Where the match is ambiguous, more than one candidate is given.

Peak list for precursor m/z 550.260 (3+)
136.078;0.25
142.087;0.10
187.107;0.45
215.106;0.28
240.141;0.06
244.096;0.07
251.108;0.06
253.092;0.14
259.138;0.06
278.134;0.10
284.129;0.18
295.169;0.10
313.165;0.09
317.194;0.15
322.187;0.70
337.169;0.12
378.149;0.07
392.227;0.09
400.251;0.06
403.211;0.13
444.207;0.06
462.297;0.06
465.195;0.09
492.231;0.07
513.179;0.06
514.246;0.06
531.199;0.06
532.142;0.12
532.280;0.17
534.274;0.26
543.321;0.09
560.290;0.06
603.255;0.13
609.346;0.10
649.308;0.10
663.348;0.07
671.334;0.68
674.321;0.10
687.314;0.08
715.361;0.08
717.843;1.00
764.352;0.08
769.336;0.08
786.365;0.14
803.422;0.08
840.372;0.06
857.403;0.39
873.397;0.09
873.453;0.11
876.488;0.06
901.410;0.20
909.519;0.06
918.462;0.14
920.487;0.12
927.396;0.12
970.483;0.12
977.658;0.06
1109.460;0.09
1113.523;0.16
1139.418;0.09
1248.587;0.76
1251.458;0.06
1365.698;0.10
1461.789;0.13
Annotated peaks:
717.843: y(12)^2
1248.587: y(10)
322.187: y(2)
671.334: y(5)
187.107: a(2)
857.403: y(7)
215.106: b(2)
534.274: y(4)
136.078: imm Y
284.129: b(3)-H2O
253.092: int DH
786.365: y(6)
970.483: y(8)
674.321: y(11)^2
769.336: y(6)-NH3
840.372: y(7)-NH3
Possible identities: {"DVSVYDIADHPDFR": 0.99}
Explained intensity: 55% | Source protein: (E3-independent) E2 ubiquitin-conjugating enzyme (UBE2O, Q9C0C9) | Taxon: Homo sapiens | Measured neutral mass: 1647.758 Da

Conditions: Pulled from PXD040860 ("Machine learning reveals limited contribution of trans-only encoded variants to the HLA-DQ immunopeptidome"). organism=Homo sapiens. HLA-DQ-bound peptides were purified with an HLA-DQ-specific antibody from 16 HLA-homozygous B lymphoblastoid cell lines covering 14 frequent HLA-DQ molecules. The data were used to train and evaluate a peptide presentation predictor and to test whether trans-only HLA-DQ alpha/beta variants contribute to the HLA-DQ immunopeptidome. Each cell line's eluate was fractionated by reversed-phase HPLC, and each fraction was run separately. Sample conditions: run type: fraction series; strain: IHW09063; material: HLA-homozygous B lymphoblastoid cells; medium: RPMI with 15% fetal bovine serum and sodium pyruvate; extract: HLA-DQ-bound peptides (SPVL3 antibody affinity eluate); fraction: RP-HPLC fraction 21. A protease was not used on the sample before the peptides were measured. The mass spectrometer was TripleTOF 5600.